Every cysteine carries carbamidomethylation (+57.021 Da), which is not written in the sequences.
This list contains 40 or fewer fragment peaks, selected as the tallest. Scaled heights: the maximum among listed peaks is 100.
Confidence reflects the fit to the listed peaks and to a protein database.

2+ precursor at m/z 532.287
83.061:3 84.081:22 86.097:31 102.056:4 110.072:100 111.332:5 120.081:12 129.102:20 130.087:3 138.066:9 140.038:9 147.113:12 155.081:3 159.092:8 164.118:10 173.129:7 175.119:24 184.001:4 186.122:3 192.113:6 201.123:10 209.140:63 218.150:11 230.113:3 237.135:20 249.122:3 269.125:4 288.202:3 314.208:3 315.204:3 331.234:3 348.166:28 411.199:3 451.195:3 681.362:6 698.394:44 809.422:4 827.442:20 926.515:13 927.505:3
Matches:
  HVEPGNAAIR	very high, 99%
Chemical formula: C45H74N16O14; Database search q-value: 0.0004; Taxon: Homo sapiens; Neutral mass: 1062.559 Da; Stretches of unproven order: P4-A8
Peak identities:
86.097	immonium L/I
102.056	immonium E
110.072	immonium H
155.081	internal-PG
175.119	y1
209.140	a2
237.135	b2
269.125	internal-PGN
288.202	y2
348.166	b3-H2O
411.199	internal-PGNAA
681.362	y7-NH3
698.394	y7
809.422	y8-H2O
827.442	y8
926.515	y9

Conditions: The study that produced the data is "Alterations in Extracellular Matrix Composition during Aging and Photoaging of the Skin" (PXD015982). The sample comes from Homo sapiens. Sample details: material: skin, hip; extract: cellular fraction (NaCl/CHAPS). Proteolysis: trypsin. Instrument of acquisition: LTQ Orbitrap Velos.